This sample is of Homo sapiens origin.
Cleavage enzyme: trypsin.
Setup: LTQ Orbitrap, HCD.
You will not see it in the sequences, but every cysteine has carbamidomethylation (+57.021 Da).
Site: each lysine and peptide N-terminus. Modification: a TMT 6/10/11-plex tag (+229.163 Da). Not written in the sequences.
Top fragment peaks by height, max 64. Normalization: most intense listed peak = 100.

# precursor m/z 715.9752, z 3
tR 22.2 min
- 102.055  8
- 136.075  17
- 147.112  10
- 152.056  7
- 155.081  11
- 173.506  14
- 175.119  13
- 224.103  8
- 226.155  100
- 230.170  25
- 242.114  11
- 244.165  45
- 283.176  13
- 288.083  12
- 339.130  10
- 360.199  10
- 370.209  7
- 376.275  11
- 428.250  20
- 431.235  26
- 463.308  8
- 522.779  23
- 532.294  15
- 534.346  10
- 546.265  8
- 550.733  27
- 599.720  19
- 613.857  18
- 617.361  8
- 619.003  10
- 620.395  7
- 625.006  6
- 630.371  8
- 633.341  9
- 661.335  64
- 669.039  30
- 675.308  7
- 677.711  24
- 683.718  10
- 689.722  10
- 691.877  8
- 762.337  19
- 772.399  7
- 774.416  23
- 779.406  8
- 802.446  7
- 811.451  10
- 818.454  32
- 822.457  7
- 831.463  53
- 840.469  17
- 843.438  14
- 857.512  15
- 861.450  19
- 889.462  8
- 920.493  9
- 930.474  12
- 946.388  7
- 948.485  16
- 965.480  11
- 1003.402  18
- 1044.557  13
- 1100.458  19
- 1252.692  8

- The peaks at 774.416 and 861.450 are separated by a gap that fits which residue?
  The distance between the peaks is 87.034, which fits the residue mass of serine (S), 87.032.

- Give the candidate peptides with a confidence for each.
    SSQELSSPGS[Phospho]DSEDAGGAR | 0.95

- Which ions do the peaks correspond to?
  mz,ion
102.055,E immonium
175.119,y1
224.103,internal SPG-H2O
230.170,tag ion
242.114,internal SPG
360.199,y4
431.235,y5
532.294,b3
546.265,y6
550.733,y12-H3PO4²⁺
599.720,y12²⁺
633.341,a4
661.335,b4
675.308,y7
762.337,y8
774.416,b5
843.438,b6-H2O
861.450,b6
920.493,a7
930.474,b7-H2O
946.388,y10-H3PO4
948.485,b7
1003.402,y11-H3PO4
1100.458,y12-H3PO4

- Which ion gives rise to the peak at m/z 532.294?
  The m/z 532.294 peak is b3, meaning the first 3 residues (SSQ), charge 1+.

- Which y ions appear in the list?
  y1, y4, y5, y6, y7, y8 and y12.

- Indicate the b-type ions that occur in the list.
  b3, b4, b5, b6 and b7.